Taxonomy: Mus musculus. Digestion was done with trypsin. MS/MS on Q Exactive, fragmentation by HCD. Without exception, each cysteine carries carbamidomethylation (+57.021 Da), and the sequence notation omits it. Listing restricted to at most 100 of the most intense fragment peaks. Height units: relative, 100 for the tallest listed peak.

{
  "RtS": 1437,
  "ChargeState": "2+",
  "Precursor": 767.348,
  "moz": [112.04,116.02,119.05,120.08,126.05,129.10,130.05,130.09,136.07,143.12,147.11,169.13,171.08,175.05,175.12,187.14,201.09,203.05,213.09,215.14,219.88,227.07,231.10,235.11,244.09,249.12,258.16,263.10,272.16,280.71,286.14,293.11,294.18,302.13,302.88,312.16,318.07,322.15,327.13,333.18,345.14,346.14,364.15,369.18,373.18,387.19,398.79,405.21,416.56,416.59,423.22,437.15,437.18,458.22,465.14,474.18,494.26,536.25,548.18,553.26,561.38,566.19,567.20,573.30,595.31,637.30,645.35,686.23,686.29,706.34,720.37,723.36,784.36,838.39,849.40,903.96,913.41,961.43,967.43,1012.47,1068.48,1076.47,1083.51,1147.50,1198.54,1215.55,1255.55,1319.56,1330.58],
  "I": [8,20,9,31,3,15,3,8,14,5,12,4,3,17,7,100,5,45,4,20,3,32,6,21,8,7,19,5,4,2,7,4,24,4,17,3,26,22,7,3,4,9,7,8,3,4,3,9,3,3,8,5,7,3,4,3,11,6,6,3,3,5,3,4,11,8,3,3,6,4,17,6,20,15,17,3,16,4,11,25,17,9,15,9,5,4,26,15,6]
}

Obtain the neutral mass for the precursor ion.
Computed: 1532.681 Da. Method: (m/z − 1.00728) × 2.

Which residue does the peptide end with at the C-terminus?
Arginine, i.e. R.

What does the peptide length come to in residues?
Residue count: 13.

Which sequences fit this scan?
TLGDAYEFTVDM(ox)R, probability 0.99

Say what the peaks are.
175.12 y1, 322.15 y2, 437.18 y3, 536.25 y4, 637.30 y5, 784.36 y6, 913.41 y7, 1076.47 y8, 1147.50 y9, 1319.56 y11, 215.14 b2, 272.16 b3, 387.19 b4, 458.22 b5, 258.16 y2-CH4SO, 373.18 y3-CH4SO, 573.30 y5-CH4SO, 720.37 y6-CH4SO, 849.40 y7-CH4SO, 1012.47 y8-CH4SO, 1083.51 y9-CH4SO, 1198.54 y10-CH4SO, 1255.55 y11-CH4SO, 369.18 b4-H2O, 187.14 a2, 244.09 internal GDA, 286.14 internal LGD, 346.14 internal AYE-H2O, 364.15 internal AYE, 120.08 immonium F, 136.07 immonium Y

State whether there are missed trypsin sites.
No missed sites.

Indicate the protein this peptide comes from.
Heat shock protein beta-7 (Hspb7, P35385), residues 76 to 88.

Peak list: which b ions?
b2, b3, b4 and b5.